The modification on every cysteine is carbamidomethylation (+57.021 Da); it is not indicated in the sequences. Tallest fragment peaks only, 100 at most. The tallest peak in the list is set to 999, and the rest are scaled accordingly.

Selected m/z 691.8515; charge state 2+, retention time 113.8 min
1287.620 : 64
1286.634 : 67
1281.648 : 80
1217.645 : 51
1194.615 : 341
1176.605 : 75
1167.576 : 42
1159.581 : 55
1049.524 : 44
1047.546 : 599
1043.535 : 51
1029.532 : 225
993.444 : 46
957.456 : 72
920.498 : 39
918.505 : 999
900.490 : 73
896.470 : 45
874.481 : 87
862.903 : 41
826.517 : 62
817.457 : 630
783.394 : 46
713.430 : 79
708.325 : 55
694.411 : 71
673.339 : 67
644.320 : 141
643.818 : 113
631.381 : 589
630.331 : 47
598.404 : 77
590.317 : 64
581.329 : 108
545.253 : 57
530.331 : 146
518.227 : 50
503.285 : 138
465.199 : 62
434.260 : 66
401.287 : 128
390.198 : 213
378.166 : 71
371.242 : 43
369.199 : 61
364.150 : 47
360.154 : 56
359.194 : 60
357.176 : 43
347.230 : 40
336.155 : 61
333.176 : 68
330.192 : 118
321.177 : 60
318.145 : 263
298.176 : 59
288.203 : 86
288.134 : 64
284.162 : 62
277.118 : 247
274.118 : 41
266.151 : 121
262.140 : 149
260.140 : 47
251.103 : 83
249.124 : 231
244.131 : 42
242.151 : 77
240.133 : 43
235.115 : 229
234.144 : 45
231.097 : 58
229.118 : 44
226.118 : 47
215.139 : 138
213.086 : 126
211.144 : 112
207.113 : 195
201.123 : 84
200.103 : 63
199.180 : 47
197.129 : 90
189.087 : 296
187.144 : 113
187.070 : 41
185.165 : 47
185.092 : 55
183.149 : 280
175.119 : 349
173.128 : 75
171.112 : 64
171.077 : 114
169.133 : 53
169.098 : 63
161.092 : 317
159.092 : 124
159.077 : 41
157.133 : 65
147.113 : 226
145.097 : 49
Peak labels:
175.119: y1
288.203: y2
401.287: y3
530.331: y4
631.381: y5
817.457: y6
918.505: y7
1047.546: y8
1194.615: y9
1281.648: y10
189.087: b2
336.155: b3
465.199: b4
900.490: y7-H2O
1029.532: y8-H2O
1176.605: y9-H2O
171.077: b2-H2O
318.145: b3-H2O
161.092: a2
213.086: internal ET-H2O
231.097: internal ET
249.124: internal FE-CO
260.140: internal TW-CO
277.118: internal FE
288.134: internal TW
360.154: internal FET-H2O
364.150: internal SFE
378.166: internal FET
518.227: internal ETWT
159.092: Imm-W
Rank 1: TSFETWTEIIR, probability 99%
Mods: none | Chemical formula: C63H95N15O20 | Theoretical neutral mass: 1381.6878 Da | Mass error: +0.5 ppm | Share of listed intensity explained: 54% | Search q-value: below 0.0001 | From protein: Thioesterase superfamily (Rmet_1151, Q1LP89) | Location: 85-95 | Precursor neutral mass: 1381.688 Da

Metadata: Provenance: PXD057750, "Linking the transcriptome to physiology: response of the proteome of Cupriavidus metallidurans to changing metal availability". Sample source (organism): Cupriavidus metallidurans CH34. The peptides result from digestion with trypsin. The mass spectrometer used was Orbitrap Exploris 480, with HCD as the fragmentation method.